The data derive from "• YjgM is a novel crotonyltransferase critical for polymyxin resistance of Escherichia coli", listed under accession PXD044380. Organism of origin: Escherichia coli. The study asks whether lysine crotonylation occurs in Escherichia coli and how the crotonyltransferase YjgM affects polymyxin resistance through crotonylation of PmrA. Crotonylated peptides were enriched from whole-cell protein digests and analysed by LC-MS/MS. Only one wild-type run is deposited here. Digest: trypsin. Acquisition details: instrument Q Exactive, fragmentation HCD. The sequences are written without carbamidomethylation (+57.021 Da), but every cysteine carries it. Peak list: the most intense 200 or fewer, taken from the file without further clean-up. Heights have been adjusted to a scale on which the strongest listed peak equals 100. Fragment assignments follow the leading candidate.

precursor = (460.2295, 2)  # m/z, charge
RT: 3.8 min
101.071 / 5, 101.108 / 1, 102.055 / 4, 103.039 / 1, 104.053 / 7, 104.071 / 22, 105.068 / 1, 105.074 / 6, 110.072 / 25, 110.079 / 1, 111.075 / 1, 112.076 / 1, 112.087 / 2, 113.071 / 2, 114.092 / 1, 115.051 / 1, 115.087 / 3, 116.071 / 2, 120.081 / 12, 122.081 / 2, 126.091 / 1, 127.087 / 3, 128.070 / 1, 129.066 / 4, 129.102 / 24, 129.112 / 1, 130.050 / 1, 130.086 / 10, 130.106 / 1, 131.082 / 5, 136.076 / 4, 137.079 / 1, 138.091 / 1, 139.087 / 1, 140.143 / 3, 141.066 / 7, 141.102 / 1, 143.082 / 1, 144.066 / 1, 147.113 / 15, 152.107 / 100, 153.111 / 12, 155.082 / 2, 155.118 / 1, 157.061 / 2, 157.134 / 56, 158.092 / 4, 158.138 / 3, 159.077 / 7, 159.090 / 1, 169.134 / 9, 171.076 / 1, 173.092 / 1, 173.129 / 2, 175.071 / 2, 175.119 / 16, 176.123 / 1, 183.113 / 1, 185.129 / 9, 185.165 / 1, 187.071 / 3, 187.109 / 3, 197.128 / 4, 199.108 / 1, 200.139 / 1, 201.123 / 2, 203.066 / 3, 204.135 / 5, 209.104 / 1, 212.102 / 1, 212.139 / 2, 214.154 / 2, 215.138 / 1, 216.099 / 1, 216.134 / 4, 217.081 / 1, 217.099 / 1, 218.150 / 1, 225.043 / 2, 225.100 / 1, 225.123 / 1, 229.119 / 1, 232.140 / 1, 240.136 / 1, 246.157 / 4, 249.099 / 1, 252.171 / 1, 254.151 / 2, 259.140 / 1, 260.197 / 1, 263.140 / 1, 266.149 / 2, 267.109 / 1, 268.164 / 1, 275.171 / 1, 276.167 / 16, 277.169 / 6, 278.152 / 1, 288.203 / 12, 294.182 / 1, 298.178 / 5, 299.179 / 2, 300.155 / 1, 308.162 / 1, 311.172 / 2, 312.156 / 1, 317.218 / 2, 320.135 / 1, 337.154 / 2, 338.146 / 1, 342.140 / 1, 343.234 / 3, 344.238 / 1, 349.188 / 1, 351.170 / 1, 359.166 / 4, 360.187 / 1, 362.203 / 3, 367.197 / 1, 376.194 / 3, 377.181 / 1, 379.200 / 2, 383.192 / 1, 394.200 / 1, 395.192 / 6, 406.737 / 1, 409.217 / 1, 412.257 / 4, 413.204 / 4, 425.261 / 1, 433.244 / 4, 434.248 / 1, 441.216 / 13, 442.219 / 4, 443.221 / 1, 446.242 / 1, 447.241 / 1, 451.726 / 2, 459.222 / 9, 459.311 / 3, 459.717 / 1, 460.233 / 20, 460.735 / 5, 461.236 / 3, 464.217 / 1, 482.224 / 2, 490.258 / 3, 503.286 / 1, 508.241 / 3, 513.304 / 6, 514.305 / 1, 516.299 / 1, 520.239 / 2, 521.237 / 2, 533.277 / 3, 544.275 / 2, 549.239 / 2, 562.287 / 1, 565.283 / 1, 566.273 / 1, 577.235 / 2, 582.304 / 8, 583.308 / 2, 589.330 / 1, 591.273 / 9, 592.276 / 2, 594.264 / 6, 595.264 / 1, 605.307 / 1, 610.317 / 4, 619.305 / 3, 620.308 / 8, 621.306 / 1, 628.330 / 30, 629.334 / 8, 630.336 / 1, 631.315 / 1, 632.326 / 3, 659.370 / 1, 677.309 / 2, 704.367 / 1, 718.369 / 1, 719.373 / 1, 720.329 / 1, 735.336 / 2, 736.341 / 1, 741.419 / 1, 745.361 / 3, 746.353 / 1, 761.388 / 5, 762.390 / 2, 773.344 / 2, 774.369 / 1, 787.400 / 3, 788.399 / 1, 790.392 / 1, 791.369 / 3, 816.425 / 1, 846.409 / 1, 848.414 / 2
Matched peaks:
mz,ion
147.113,y1
278.152,y2
379.200,y3
508.241,y4
704.367,y5
761.388,y6
848.414,y7
159.077,b2
216.099,b3
773.344,b7
129.102,y1-H2O
130.086,y1-NH3
141.066,b2-H2O
394.200,b4-H2O
395.192,b4-NH3
131.082,a2
451.726,p-NH3 2+
460.233,p 2+
101.108,K immonium
102.055,E immonium
104.053,M immonium
460.735,p 2+ iso1
461.236,p 2+ iso2
762.390,y6 iso1
ID: ASGK(+68.03)ETMK
Assignment confidence: tentative, 40%
Runners-up: none of these [tentative, 60%]